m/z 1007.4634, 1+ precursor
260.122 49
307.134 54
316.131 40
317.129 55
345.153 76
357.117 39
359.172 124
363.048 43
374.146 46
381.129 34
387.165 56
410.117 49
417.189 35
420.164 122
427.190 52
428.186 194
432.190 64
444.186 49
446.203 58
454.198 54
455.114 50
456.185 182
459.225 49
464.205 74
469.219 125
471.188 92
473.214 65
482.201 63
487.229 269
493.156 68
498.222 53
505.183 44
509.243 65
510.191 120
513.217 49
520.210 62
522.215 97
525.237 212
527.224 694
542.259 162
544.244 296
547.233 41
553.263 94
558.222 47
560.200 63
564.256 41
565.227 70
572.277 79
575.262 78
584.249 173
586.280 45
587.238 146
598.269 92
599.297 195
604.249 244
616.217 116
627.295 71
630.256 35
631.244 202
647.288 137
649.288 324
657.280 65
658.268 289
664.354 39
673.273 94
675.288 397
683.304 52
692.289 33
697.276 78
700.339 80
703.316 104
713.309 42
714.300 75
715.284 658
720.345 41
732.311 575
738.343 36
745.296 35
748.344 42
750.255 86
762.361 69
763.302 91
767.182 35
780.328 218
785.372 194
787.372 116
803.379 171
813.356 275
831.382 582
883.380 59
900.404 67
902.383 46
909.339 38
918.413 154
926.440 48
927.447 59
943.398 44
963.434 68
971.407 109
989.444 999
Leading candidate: QVMQGMGVSA
Assignment confidence: confident, 99%
Alternative assignments: none found
Modifications: none
Theoretical neutral mass: 1006.4576 Da
Error: -1.5 ppm
Bonds covered: 8 of 9
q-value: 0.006
Protein match: Heterogeneous nuclear ribonucleoprotein F (HNRNPF, P52597)
Neutral mass: 1006.456 Da
Residues the ladder does not order: Q1-V2
What each peak is: [(317.129, "internal MQG"), (345.153, "internal GMGV"), (359.172, "b3"), (374.146, "internal QGMG"), (446.203, "y5-H2O"), (464.205, "y5"), (487.229, "b4"), (527.224, "b5-NH3"), (544.244, "b5"), (647.288, "a6"), (649.288, "y7"), (657.280, "b6-H2O"), (658.268, "b6-NH3"), (675.288, "b6"), (714.300, "b7-H2O"), (715.284, "b7-NH3"), (732.311, "b7"), (763.302, "y8-NH3"), (780.328, "y8"), (803.379, "a8"), (813.356, "b8-H2O"), (831.382, "b8"), (900.404, "b9-H2O"), (918.413, "b9"), (989.444, "precursor-H2O")]

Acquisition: Sample species: Homo sapiens. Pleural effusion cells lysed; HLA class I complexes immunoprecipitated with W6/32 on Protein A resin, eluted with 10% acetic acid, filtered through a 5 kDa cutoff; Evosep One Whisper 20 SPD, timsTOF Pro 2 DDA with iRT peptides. Conditions of this sample: material: pleural effusion cells; clinical group: epithelioid malignant pleural mesothelioma; extract: HLA class I peptides (W6/32 immunoprecipitation). The peptides were analyzed without enzymatic digestion. Run on Bruker Daltonics timsTOF series.